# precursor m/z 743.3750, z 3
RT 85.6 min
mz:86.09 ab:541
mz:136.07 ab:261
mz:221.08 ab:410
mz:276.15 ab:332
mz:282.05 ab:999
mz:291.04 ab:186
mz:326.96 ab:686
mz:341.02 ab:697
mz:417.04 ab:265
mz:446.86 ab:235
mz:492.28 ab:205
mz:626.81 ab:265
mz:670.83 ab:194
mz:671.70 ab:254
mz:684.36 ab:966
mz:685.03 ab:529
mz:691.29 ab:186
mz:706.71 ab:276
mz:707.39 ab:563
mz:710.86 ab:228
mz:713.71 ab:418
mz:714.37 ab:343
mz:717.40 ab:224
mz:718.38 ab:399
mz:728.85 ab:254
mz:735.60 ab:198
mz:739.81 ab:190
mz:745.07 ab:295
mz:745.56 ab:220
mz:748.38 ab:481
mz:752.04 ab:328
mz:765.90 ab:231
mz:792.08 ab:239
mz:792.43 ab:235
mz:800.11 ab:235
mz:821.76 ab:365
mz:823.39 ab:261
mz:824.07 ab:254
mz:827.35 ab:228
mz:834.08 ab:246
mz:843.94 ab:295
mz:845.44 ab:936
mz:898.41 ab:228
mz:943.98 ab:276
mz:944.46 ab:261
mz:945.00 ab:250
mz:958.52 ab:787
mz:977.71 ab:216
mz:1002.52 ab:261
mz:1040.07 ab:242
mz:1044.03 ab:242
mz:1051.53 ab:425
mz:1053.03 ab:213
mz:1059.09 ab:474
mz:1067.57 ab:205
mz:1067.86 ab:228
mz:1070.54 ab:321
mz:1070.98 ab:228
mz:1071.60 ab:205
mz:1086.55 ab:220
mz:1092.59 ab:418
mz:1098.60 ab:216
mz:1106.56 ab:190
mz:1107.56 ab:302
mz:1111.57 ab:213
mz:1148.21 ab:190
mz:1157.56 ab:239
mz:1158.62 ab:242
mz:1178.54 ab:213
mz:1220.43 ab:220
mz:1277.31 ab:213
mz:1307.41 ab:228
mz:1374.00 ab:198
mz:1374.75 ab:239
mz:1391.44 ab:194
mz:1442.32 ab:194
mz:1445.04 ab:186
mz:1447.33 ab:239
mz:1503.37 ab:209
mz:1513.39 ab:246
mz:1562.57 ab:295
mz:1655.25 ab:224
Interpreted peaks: 276.15 y2, 845.44 y7, 958.52 y8, 1071.60 y9, 1158.62 y10, 1157.56 b10, 691.29 b6-H2O, 136.07 imm Y
Interpretation: YSIDETTLFSILQNDLVEK (high, 90%)
Mods: none; Chemical formula: C100H158N22O35; Calculated monoisotopic mass: 2227.1260 Da; Bonds covered: 5 of 18; Source protein: GvpD gas vesicle protein, contains RecA/KaiC family ATPase domain (CPM_0402, A0A1N5T216); Position in protein: 154-172; Organism: Cuniculiplasma divulgatum

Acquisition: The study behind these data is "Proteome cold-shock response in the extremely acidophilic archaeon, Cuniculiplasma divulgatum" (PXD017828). In terms of species, the sample is from Cuniculiplasma divulgatum. Cells bead-beaten in ammonium bicarbonate with protease inhibitors; RapiGest denaturation, DTT/iodoacetamide, overnight trypsin digestion; glycophosphorylase B standard spiked; nanoACQUITY UPLC with SYNAPT G2-Si label-free quantification. Experimental condition: strain: S5 (JCM 30642T); material: cells; medium: modified DSMZ medium 88. Protein digestion was performed with trypsin.